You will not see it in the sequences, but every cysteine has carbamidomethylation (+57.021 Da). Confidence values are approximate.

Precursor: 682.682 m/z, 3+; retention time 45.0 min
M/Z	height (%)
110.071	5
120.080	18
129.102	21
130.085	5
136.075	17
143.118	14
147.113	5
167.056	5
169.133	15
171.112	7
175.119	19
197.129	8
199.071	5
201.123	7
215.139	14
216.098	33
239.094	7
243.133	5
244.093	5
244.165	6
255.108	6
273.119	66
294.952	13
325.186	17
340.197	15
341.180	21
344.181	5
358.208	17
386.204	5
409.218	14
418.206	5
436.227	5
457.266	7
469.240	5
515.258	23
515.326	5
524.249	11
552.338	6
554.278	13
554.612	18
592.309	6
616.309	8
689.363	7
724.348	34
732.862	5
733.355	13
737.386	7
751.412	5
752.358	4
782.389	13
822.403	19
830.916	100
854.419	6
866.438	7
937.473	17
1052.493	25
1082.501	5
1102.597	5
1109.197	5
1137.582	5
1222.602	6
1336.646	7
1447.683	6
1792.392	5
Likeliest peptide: TNGLPVQNGIDADVKDFSR - 99%
Modifications: none
Molecular formula: C87H140N26O31
Share of listed intensity explained: 62%
Protein: Pumilio homolog 1 (PUM1, Q14671)
Position in protein: 279-297
Residues the ladder does not order: T1-N2, G9-I10, V14-K15, F17-S18
Marked peaks: y(15)++ = 830.916 | b(3)+ = 273.119 | y(13)-NH3++ = 724.348 | b(2)+ = 216.098 | y(9)+ = 1052.493 | y(1)+ = 175.119 | y(15)-NH3++ = 822.403 | imm F = 120.080 | internal PVQ = 325.186 | y(8)+ = 937.473 | a(4)+ = 358.208 | internal PV-CO = 169.133 | y(3)+ = 409.218 | internal GL-CO = 143.118 | y(14)++ = 782.389 | y(4)+ = 524.249 | internal PV = 197.129 | internal GL = 171.112 | y(12)+ = 1336.646 | y(7)+ = 866.438 | b(3)-H2O+ = 255.108 | y(13)-NH3+ = 1447.683 | y(11)+ = 1222.602 | b(2)-NH3+ = 199.071 | y(6)+ = 751.412 | b(4)+ = 386.204 | y(8)++ = 469.240 | y(13)++ = 732.862

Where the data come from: Derived from Homo sapiens. Proteins were proteolysed with trypsin. Fragmented using HCD.